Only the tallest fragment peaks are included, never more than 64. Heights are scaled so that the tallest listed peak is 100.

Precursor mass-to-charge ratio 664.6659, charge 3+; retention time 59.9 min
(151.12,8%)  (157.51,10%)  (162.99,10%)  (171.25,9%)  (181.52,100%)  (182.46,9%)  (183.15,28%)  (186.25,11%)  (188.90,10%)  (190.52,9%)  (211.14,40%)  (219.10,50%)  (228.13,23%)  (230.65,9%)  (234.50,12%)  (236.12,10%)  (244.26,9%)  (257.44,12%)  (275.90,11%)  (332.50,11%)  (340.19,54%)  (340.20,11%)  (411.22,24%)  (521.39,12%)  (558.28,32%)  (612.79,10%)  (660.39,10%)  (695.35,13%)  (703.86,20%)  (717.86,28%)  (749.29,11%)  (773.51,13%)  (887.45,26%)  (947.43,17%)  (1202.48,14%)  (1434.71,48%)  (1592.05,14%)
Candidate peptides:
1. GGIFIQNGADHNPIPLEAE (60%)
Measured neutral mass: 1990.976 Da
Peaks accounted for: y2+ 219.10, y5+ 558.28, b3+ 228.13, b12++ 612.79, b14+ 1434.71, b14++ 717.86, b17++ 887.45, PLE internal 340.19, PLEA internal 411.22

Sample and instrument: Taxonomy: Chlamydomonas reinhardtii. Conditions of this sample: strain: CC-4422 (dhc1b-3, mt+); genotype: dhc1b-3 temperature-sensitive dynein-2 heavy chain mutant; material: cilia; treatment: 34 °C for 10 hours, in situ DSSO cross-linking; medium: Tris-acetate-phosphate (TAP); extract: DSSO cross-linked peptides, size exclusion chromatography fraction; fraction: SEC C4. Proteins were proteolysed with trypsin. The spectra were recorded on Orbitrap Eclipse.